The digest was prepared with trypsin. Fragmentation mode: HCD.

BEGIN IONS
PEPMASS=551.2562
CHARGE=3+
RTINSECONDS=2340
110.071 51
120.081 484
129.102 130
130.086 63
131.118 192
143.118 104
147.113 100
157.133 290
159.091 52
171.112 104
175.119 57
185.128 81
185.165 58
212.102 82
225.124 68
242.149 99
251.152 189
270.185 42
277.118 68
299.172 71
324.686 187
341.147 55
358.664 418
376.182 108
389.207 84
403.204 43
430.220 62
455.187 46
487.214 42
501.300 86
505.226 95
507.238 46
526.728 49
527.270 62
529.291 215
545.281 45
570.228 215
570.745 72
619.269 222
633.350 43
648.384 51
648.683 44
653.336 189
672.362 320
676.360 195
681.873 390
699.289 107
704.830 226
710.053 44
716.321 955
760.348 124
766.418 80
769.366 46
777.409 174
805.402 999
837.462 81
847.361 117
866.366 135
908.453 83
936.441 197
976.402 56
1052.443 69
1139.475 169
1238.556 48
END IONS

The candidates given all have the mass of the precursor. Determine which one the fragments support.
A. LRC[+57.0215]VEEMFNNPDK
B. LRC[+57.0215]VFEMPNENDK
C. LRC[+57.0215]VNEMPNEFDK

(B)
In terms of matched b and y ions, the counts are 3 for A, 14 for B and 4 for C.

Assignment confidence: 99%
Peaks accounted for:
b6+ 805.402
y6+ 716.321
immonium F 120.081
y6++ 358.664
y5+ 619.269
b4+ 529.291
b7+ 936.441
b5+ 676.360
a6+ 777.409
y1-H2O+ 129.102
y7+ 847.361
y3+ 376.182
y6-NH3+ 699.289
y1+ 147.113
y4+ 505.226
a7+ 908.453
internal PN 212.102
internal FE 277.118
y1-NH3+ 130.086
b3+ 430.220
y8+ 976.402
internal PNE 341.147
internal PNEN 455.187
b6++ 403.204
y4-H2O+ 487.214